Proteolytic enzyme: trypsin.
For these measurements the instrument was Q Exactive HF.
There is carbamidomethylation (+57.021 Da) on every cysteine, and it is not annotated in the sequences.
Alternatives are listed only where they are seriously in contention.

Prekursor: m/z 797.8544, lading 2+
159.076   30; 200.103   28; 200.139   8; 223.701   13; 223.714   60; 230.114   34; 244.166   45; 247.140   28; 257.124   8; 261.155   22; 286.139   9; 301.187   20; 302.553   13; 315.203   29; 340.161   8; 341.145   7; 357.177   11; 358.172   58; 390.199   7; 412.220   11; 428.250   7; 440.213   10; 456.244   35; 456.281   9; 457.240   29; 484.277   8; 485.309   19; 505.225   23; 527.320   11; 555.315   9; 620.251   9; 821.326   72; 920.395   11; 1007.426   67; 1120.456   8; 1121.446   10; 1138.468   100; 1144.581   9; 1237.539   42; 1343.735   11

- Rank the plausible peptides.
  TGAQVMSVSNDDENK (0.99)

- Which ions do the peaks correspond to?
  159.08	b2
200.10	int AQ
230.11	b3
257.12	int GAQ
261.16	y2
340.16	b4-H2O
341.15	b4-NH3
358.17	b4
390.20	y3
440.21	b5-NH3
457.24	b5
505.23	y4
620.25	y5
821.33	y7
920.40	y8
1007.43	y9
1120.46	y10-H2O
1121.45	y10-NH3
1138.47	y10
1237.54	y11

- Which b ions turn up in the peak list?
  b2, b3, b4 and b5.

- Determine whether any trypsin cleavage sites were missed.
  There are none.